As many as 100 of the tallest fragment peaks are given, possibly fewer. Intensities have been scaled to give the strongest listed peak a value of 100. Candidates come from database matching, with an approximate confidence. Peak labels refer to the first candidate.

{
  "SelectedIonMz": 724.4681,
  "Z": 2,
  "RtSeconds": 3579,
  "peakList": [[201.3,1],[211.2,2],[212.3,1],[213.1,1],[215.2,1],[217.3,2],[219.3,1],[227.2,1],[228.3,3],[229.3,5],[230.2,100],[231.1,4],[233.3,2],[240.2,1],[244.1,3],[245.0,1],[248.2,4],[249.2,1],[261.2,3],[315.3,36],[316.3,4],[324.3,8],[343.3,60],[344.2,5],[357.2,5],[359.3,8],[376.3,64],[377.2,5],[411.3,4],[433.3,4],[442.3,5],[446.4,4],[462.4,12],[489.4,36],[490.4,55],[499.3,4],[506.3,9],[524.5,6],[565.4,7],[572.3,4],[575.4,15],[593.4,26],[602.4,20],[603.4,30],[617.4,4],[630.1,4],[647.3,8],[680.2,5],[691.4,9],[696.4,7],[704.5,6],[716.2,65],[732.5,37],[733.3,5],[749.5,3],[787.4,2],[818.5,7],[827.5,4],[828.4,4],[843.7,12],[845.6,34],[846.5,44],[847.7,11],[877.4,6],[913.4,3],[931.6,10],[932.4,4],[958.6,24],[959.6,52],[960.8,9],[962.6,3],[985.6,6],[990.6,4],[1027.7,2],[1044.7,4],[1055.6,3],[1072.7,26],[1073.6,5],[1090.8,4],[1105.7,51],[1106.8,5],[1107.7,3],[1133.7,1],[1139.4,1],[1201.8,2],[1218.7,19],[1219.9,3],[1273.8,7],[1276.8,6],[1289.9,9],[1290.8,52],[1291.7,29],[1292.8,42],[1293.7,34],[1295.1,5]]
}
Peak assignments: 376.3 [y1+ +K(+229.16)], 489.4 [y2+ +I], 602.4 [y3+ +L], 845.6 [y5+ +EN], 958.6 [y6+ +L], 1105.7 [y7+ +F], 343.3 [b1+ +(+229.16)-L], 490.4 [b2+ +F], 603.4 [b3+ +L], 732.5 [b4+ +E], 846.5 [b5+ +N], 959.6 [b6+ +L], 1072.7 [b7+ +I], 827.5 [y5-H2O+], 1055.6 [b7-NH3+], 315.3 [a1+], 462.4 [a2+], 575.4 [a3+], 704.5 [a4+], 818.5 [a5+], 931.6 [a6+], 1044.7 [a7+], 377.2 [y1+ 13C], 733.3 [b4+ 13C], 847.7 [b5+ 13C], 1073.6 [b7+ 13C], 1106.8 [y7+ 13C]
Interpretation: (+229.16)-LFLENLIK(+229.16)
Certainty: 99%
Chemical formula: C64[13C]8H120N12[15N]2O16 | Monoisotopic mass: 1446.9216 Da | Matched intensity: 52% | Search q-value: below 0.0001 | Protein match: Diacylglycerol O-acyltransferase 1 (Dgat1, Q9Z2A7) | Location: 112-119 | Protein's organism: Mus musculus | Stretches of unproven order: none

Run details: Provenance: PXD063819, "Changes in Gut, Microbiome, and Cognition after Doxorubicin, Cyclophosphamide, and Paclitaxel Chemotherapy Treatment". Species of origin: Mus musculus. The digest was prepared with trypsin. For these measurements the instrument was Orbitrap Eclipse. Expect fragment mass errors of up to 0.5 m/z.